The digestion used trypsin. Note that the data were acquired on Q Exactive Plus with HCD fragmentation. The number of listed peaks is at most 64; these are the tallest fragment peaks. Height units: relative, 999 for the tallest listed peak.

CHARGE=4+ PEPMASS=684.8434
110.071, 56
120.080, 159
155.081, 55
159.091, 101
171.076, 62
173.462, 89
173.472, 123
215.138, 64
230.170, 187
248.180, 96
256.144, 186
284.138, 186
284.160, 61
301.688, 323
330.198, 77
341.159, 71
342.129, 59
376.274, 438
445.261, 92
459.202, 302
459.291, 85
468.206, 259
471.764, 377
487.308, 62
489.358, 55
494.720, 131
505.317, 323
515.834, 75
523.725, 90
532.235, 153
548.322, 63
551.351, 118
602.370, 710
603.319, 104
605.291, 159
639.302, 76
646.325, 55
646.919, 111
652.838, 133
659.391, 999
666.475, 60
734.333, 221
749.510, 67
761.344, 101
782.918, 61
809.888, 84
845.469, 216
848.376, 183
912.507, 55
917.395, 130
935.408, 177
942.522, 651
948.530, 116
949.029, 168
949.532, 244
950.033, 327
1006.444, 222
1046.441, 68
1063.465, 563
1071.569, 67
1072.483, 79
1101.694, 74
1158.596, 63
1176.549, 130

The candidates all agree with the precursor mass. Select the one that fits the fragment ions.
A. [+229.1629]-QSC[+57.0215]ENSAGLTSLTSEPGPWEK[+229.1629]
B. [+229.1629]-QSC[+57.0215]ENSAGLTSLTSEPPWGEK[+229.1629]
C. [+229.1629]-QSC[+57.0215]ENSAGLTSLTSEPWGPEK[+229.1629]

Choice C ([+229.1629]-QSC[+57.0215]ENSAGLTSLTSEPWGPEK[+229.1629]). Matched b and y fragment ions: 15 for A, 15 for B and 19 for C.

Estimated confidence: high, 99%
Explained peaks: int. GP = 155.081, immonium W = 159.091, int. LT = 215.138, whole tag = 230.170, int. PW-CO = 256.144, int. PW = 284.138, y3²⁺ = 301.688, y4²⁺ = 330.198, int. PWG = 341.159, y1 = 376.274, b2 = 445.261, y6²⁺ = 471.764, y2-H2O = 487.308, y2 = 505.317, y3 = 602.370, b3 = 605.291, y4 = 659.391, b4 = 734.333, y5 = 845.469, b5 = 848.376, b6-H2O = 917.395, b6 = 935.408, y6 = 942.522, b7 = 1006.444, b8-NH3 = 1046.441, b8 = 1063.465, y7 = 1071.569, y8 = 1158.596, b9 = 1176.549